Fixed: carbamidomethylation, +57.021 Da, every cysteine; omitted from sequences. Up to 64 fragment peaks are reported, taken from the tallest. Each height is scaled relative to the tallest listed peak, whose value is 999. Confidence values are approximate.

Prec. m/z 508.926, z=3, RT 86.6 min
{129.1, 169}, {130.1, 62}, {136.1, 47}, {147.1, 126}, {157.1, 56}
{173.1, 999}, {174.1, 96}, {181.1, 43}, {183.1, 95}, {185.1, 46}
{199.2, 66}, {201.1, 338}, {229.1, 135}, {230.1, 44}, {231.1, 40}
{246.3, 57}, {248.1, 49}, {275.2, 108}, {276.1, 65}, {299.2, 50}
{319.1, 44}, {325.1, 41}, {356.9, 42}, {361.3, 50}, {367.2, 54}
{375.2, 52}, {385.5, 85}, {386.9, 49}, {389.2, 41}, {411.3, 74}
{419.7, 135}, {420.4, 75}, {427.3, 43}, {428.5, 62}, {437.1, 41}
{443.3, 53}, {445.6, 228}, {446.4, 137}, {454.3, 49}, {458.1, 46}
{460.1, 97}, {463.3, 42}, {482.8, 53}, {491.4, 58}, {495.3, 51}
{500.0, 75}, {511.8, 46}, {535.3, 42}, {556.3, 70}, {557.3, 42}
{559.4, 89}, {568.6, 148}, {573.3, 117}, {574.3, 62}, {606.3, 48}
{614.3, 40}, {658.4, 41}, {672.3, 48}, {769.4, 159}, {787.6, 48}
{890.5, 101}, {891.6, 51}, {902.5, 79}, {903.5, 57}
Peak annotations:
147.1: y1 +K
275.2: y2 +K
573.3: y5 +QAV
769.4: y7 +PV
385.5: y7^2+
606.3: y10^2+ +DCS[Phospho]
201.1: b2 +SL
129.1: y1-18
556.3: y5-17
419.7: y8-98^2+
183.1: b2-18
411.3: b4-18
173.1: a2
Shortlist:
1. SLLDCS[Phospho]PVQAVKK (confidence 0.99)
Modified residues: phosphorylation on S6
Chemical formula: C62H110N17O23PS
Organism: Saccharomyces cerevisiae
Measured neutral mass: 1523.756 Da
Residues the ladder does not order: S1-L2, D4-S6, P7-V8, Q9-V11

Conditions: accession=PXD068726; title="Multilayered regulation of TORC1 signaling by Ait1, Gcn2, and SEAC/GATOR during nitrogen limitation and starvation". In terms of species, the sample is from Saccharomyces cerevisiae. The study examines how the TORC1 regulators Ait1, Gcn2 and SEAC/GATOR tune TORC1 signalling in budding yeast as cells shift from glutamine to proline medium and then to complete nitrogen starvation. Phosphoproteomics, with total protein measured from the enrichment flow-through, is compared across mutant strains and nitrogen conditions. enzyme=trypsin. MS/MS acquired on Orbitrap Fusion Lumos. Fragment m/z values are accurate only to about 0.5.